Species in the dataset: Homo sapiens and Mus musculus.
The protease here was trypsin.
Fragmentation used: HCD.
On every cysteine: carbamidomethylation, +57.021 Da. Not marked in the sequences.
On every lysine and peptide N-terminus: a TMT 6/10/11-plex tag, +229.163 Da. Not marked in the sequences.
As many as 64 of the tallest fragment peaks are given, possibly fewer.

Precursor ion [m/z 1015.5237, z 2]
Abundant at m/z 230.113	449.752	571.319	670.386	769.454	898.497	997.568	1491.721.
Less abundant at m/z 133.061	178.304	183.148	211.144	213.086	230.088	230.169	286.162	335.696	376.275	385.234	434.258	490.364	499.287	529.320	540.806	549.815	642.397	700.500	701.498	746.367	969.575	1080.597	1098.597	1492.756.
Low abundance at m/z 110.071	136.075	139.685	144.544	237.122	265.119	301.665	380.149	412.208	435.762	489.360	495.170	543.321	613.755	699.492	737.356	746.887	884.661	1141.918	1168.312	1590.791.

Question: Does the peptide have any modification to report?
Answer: No modification to report.

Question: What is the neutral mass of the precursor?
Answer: It comes to 2029.033 Da, via (m/z − 1.00728) × 2.

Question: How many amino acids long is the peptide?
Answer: Its length is 16 residues.

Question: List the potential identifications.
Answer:
1. GFHVVEVTYDDVPIPN (confident)

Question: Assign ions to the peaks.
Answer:
* 133.061 = y1
* 230.113 = y2
* 434.258 = b2
* 571.319 = b3
* 670.386 = b4
* 769.454 = b5
* 898.497 = b6
* 997.568 = b7
* 1098.597 = b8
* 549.815 = b8 2+
* 1491.721 = b11
* 746.367 = b11 2+
* 1590.791 = b12
* 213.086 = y2-NH3
* 1080.597 = b8-H2O
* 540.806 = b8-H2O 2+
* 737.356 = b11-H2O 2+
* 543.321 = a3
* 969.575 = a7
* 183.148 = int. PI-CO
* 211.144 = int. PI
* 237.122 = int. TY-CO
* 265.119 = int. TY
* 495.170 = int. TYDD
* 110.071 = imm H
* 136.075 = imm Y
* 230.169 = intact tag

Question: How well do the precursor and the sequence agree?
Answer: Calculated m/z: 1015.5253; error: -1.5 ppm.